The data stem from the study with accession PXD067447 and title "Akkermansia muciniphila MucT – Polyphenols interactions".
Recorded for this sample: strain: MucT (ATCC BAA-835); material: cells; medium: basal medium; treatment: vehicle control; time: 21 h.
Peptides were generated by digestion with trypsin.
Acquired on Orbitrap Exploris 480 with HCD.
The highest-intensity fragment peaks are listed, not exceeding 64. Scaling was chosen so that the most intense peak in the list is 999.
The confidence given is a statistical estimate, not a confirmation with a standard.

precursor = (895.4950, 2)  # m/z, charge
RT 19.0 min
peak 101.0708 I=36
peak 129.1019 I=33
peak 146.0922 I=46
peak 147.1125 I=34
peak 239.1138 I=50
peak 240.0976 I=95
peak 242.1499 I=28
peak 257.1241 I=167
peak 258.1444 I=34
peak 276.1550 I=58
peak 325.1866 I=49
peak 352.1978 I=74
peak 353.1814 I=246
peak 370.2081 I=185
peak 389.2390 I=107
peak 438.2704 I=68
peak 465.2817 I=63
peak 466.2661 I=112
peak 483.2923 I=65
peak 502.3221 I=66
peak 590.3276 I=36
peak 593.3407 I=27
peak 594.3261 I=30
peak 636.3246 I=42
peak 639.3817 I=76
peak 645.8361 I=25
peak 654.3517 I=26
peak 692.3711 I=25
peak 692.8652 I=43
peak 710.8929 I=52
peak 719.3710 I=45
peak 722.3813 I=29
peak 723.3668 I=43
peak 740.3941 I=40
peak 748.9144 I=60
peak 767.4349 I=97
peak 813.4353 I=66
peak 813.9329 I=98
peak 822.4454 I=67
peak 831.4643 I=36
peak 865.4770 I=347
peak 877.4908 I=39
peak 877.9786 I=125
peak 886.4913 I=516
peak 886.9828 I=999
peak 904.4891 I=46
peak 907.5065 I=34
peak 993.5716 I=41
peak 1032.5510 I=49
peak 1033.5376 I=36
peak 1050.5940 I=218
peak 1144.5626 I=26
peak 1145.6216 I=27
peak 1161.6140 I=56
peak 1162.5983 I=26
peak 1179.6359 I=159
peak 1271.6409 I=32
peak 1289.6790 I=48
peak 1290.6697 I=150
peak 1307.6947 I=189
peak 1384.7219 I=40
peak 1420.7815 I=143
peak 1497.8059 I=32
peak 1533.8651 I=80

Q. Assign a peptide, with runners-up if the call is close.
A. QQLIQEGKPEHLLEK
Reliability: almost certain

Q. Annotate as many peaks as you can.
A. 101.07 (a1), 129.10 (y1-H2O), 147.11 (y1), 239.11 (b2-H2O), 240.10 (b2-NH3), 242.15 (int. QL), 257.12 (b2), 258.14 (y2-H2O), 276.16 (y2), 352.20 (b3-H2O), 353.18 (b3-NH3), 370.21 (b3), 389.24 (y3), 465.28 (b4-H2O), 466.27 (b4-NH3), 483.29 (b4), 502.32 (y4), 590.33 (y10^2), 593.34 (b5-H2O), 594.33 (b5-NH3), 636.32 (b11-NH3^2), 639.38 (y5), 645.84 (y11-NH3^2), 654.35 (y11^2), 692.37 (b12-H2O^2), 692.87 (b12-NH3^2), 710.89 (y12^2), 719.37 (int. PEHLLE), 722.38 (b6-H2O), 723.37 (b6-NH3), 740.39 (b6), 748.91 (b13-H2O^2), 767.43 (y13^2), 813.44 (b14-H2O^2), 813.93 (b14-NH3^2), 822.45 (b14^2), 831.46 (y14^2), 865.48 (y7), 886.49 (p-H2O^2), 886.98 (p-NH3^2), 907.51 (b8-H2O), 993.57 (y8), 1050.59 (y9), 1179.64 (y10), 1271.64 (b11-NH3), 1289.68 (y11-H2O), 1290.67 (y11-NH3), 1307.69 (y11), 1384.72 (b12-NH3), 1420.78 (y12), 1497.81 (b13-NH3), 1533.87 (y13)

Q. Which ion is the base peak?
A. What appears at m/z 886.9828 is p-NH3^2, namely the whole peptide after loss of ammonia.

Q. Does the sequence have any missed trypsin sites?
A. Zero missed sites.